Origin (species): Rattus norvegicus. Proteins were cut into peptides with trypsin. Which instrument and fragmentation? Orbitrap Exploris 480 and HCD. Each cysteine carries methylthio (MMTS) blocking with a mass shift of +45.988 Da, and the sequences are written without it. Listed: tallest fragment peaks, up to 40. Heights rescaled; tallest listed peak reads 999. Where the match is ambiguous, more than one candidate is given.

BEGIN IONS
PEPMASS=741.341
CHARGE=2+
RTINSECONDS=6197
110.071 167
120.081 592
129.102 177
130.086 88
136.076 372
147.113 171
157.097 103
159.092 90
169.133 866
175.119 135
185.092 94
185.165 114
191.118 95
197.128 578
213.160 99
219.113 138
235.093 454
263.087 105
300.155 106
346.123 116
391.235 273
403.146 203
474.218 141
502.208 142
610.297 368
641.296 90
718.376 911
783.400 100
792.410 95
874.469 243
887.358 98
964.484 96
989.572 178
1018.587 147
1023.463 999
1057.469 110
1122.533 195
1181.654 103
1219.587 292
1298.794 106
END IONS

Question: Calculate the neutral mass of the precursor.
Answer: The neutral mass is 1480.667 Da, from (m/z − 1.00728) × 2.

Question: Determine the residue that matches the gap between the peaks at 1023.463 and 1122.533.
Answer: The two peaks differ by 99.070; this matches valine (V), residue mass 99.068.

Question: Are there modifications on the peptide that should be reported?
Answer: No, nothing to report.

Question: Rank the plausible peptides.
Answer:
* CIPVCGVPTEPFK: almost certain, 99%

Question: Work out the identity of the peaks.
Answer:
- imm(F), 120.081
- y1-H2O, 129.102
- y1-NH3, 130.086
- y1, 147.113
- int GV, 157.097
- int PV-CO, 169.133
- int PV, 197.128
- a2, 235.093
- b2, 263.087
- int PVC, 346.123
- y3, 391.235
- int PVCG, 403.146
- y11²⁺, 610.297
- y6, 718.376
- y8, 874.469
- y9, 1023.463
- y10, 1122.533
- y11, 1219.587